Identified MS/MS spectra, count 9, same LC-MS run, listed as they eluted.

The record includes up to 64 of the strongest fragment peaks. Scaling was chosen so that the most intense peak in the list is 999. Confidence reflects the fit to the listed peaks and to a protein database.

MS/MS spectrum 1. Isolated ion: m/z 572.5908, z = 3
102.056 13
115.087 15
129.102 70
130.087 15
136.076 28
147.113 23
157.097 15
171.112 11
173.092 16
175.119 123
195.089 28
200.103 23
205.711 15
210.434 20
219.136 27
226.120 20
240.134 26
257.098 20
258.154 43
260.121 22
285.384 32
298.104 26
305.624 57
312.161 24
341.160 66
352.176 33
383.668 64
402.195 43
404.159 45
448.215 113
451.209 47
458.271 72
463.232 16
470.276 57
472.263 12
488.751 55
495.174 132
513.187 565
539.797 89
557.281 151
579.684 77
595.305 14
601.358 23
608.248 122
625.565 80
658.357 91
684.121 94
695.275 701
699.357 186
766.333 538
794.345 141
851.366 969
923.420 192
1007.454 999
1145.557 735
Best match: HGASC(+57.02)PVGVGVSC(+57.02)SADR
Probability correct: 0.99
Other candidates: none close
Formula: C67H110N24O25S2
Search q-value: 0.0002
From protein: fumarate hydratase (CHLRE_06g254400v5, A8HYA9)
Protein positions: 355-371
Taxon: Chlamydomonas reinhardtii
Measured neutral mass: 1714.751 Da
Order not shown by the fragments: H1-G2, A3-C5, S14-D16
Annotated peaks: 1007.454 = y10; 851.366 = y8; 695.275 = y6; 513.187 = b5; 766.333 = b8; 794.345 = y7; 495.174 = b5-18; 175.119 = y1; 608.248 = y5; 448.215 = y4; 129.102 = internal VG-28; 383.668 = b8(2+); 305.624 = b6(2+); 404.159 = internal GVSC(+57.02); 195.089 = b2; 257.098 = b5(2+); 157.097 = internal VG

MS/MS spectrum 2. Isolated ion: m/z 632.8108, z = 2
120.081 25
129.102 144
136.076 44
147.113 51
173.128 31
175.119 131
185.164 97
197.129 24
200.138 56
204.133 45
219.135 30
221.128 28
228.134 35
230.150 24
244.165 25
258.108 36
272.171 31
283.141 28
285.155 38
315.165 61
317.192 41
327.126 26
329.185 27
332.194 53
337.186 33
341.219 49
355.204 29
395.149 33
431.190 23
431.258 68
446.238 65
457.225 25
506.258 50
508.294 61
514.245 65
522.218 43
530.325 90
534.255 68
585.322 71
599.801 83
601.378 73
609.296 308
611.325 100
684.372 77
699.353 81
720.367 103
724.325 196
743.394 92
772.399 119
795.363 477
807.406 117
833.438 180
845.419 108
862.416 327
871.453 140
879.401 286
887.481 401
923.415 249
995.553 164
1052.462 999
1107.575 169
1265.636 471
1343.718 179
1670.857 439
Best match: LVEQADYEAAR
Probability correct: 0.99
Other candidates: none close
Formula: C54H85N15O20
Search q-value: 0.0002
From protein: Uncharacterized protein (CHLRE_06g308850v5, A0A2K3DRI2)
Protein positions: 103-113
Taxon: Chlamydomonas reinhardtii
Measured neutral mass: 1263.607 Da
Order not shown by the fragments: L1-V2
Annotated peaks: 1052.462 = y9; 795.363 = y7; 609.296 = y5; 923.415 = y8; 724.325 = y6; 175.119 = y1; 185.164 = a2; 446.238 = y4; 136.076 = Imm-Y; 317.192 = y3

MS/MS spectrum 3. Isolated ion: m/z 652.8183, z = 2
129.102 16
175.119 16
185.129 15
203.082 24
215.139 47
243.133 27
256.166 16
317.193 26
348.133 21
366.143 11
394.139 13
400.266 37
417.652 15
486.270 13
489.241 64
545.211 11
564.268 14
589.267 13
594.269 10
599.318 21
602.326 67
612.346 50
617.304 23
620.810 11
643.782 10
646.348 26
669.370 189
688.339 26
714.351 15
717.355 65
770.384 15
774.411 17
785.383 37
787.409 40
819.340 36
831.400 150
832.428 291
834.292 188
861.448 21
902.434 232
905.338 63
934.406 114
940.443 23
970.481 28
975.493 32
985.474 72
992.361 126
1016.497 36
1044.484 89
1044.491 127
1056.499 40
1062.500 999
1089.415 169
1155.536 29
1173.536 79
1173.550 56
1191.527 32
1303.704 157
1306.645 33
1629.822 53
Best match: LAAM(+15.99)ANDIGDAAR
Probability correct: 0.99
Other candidates: none close
Formula: C52H89N17O20S
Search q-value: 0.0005
From protein: Uncharacterized protein (CHLRE_08g380201v5, A0A2K3DHZ1)
Protein positions: 182-194
Taxon: Chlamydomonas reinhardtii
Measured neutral mass: 1303.622 Da
Order not shown by the fragments: L1-A2, G9-D10
Annotated peaks: 902.434 = y9; 831.400 = y8; 1173.536 = y12-18; 985.474 = y10-64; 602.326 = y6; 717.355 = y7; 489.241 = y5; 317.193 = y3; 256.166 = b3; 175.119 = y1; 185.129 = b2

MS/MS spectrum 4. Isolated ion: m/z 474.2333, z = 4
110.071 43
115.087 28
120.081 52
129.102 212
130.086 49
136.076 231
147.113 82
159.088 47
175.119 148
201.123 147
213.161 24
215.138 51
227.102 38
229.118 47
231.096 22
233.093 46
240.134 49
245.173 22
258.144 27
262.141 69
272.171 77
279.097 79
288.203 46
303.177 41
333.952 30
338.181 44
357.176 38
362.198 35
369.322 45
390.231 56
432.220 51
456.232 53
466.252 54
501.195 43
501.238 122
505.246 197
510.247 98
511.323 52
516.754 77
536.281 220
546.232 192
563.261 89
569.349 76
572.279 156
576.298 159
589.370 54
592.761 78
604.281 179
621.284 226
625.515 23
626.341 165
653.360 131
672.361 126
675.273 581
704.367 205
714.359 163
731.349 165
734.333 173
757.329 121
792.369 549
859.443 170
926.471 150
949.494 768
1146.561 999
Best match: YDIENLPEKTDADKDK
Probability correct: 0.90
Other candidates: none close
Formula: C81H128N20O32
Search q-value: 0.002
From protein: TMEM205-like domain-containing protein (CHLRE_11g477500v5, A0A2K3D8G1)
Protein positions: 241-256
Taxon: Chlamydomonas reinhardtii
Measured neutral mass: 1892.904 Da
Order not shown by the fragments: Y1-D2, I3-L6, P7-K9, T10-D11, A12-D13
Annotated peaks: 1146.561 = y10; 792.369 = y7; 136.076 = Imm-Y; 129.102 = y1-18; 576.298 = y5; 147.113 = y1; 279.097 = b2; 262.141 = y2; 390.231 = y3; 130.086 = y1-17; 357.176 = internal IEN

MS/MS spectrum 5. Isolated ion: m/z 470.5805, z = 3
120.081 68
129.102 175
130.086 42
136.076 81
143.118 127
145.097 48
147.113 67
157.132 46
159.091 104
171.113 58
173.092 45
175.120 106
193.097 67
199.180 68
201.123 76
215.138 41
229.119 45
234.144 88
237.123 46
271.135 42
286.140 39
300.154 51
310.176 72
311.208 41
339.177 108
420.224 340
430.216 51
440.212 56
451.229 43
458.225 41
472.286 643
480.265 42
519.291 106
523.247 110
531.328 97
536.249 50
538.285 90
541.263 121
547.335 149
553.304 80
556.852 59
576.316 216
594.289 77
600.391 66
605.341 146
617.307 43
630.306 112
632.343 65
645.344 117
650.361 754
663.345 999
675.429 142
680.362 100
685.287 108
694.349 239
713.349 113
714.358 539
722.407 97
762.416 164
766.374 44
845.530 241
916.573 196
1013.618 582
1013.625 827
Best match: TATTTTAVSGVWSK
Probability correct: 0.99
Other candidates: none close
Formula: C61H100N16O22
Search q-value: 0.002
From protein: Pherophorin domain-containing protein (CHLRE_09g396100v5, A0A2K3DD77)
Protein positions: 95-108
Taxon: Chlamydomonas reinhardtii
Measured neutral mass: 1408.720 Da
Order not shown by the fragments: T1-A2, T3-A7
Annotated peaks: 663.345 = y6; 420.224 = y3; 576.316 = y5; 129.102 = y1-18; 762.416 = y7; 645.344 = y6-18; 630.306 = b7-18; 519.291 = y4; 159.091 = Imm-W; 234.144 = y2; 147.113 = y1; 145.097 = a2; 173.092 = b2; 130.086 = y1-17; 458.225 = b5-18

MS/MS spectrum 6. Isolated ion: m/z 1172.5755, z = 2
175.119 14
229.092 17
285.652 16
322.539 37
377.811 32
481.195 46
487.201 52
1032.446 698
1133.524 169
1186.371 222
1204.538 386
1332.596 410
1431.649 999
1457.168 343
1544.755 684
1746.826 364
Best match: NNKGSVEAIVQATPDEVSSENR
Probability correct: 0.90
Other candidates: none close
Formula: C95H158N30O39
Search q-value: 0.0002
From protein: Chlorophyll a-b binding protein CP29 (Lhcb4, Q93WD2)
Protein positions: 99-120
Taxon: Chlamydomonas reinhardtii
Measured neutral mass: 2343.136 Da
Order not shown by the fragments: K3-A8, P14-N21
Annotated peaks: 1431.649 = y13; 1032.446 = y9; 1544.755 = y14; 1332.596 = y12; 1204.538 = y11; 1133.524 = y10; 229.092 = b2; 175.119 = y1

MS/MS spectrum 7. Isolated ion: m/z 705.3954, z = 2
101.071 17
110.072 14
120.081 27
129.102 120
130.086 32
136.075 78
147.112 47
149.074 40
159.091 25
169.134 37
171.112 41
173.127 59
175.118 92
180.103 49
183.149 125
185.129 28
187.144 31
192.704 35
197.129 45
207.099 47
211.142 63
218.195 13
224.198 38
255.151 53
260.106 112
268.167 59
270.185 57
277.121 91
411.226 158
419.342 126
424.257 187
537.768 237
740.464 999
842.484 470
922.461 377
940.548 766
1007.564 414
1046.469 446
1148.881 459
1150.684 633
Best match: MQPLAEPALAAVAK
Probability correct: 0.90
Other candidates: none close
Formula: C63H108N16O18S
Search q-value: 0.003
From protein: valine--tRNA ligase (CHLRE_07g350500v5, A0A2K3DL88)
Protein positions: 414-427
Taxon: Chlamydomonas reinhardtii
Measured neutral mass: 1408.776 Da
Order not shown by the fragments: M1-Q2, P3-L4, A5-E6, P7-A13
Annotated peaks: 740.464 = y8; 940.548 = y10; 1150.684 = y12; 424.257 = internal PALAA; 129.102 = y1-18; 260.106 = b2; 147.112 = y1; 130.086 = y1-17; 101.071 = Imm-Q

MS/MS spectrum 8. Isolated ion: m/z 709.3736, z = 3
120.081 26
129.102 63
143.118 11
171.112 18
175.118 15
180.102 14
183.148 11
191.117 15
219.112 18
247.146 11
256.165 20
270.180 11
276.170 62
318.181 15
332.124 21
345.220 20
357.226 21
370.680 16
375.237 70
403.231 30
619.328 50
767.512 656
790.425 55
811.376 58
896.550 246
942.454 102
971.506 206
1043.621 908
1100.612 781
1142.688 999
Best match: VAFQLNDTHPTIAVAELMR
Probability correct: 0.90
Other candidates: none close
Formula: C94H152N26O28S
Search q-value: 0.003
Measured neutral mass: 2125.099 Da
Order not shown by the fragments: V1-A2, Q4-H9, P10-V14, A15-M18
Annotated peaks: 1100.612 = y10; 619.328 = y5; 120.081 = Imm-F; 171.112 = b2; 175.118 = y1; 318.181 = b3; 143.118 = a2
Further peaks fit a co-eluting peptide: FKVFEPILVIGR, charge 2, m/z 709.43; its peaks: 276.170 = b2; 375.237 = b3; 767.512 = y7; 896.550 = y8; 1043.621 = y9; 1142.688 = y10

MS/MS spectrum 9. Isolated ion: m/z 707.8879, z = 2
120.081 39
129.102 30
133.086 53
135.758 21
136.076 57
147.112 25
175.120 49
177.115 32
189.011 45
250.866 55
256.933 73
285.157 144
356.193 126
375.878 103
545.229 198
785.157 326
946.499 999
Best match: AVNAIPLDFLADR
Probability correct: 0.90
Other candidates: none close
Formula: C64H103N17O19
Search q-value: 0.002
From protein: Uncharacterized protein (CHLRE_14g618200v5, A0A2K3CXS3)
Protein positions: 23-35
Taxon: Chlamydomonas reinhardtii
Measured neutral mass: 1413.761 Da
Order not shown by the fragments: A1-N3, P6-D12
Annotated peaks: 946.499 = y8; 285.157 = b3; 356.193 = b4; 175.120 = y1; 120.081 = Imm-F

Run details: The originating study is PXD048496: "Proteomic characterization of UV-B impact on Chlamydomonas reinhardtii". The sample was taken from Chlamydomonas reinhardtii. Sample conditions: material: cells, membrane-enriched pellet; treatment: UV-B; time: 16 h; medium: High Salt Medium. The peptides result from digestion with trypsin. MS instrument: Q Exactive HF.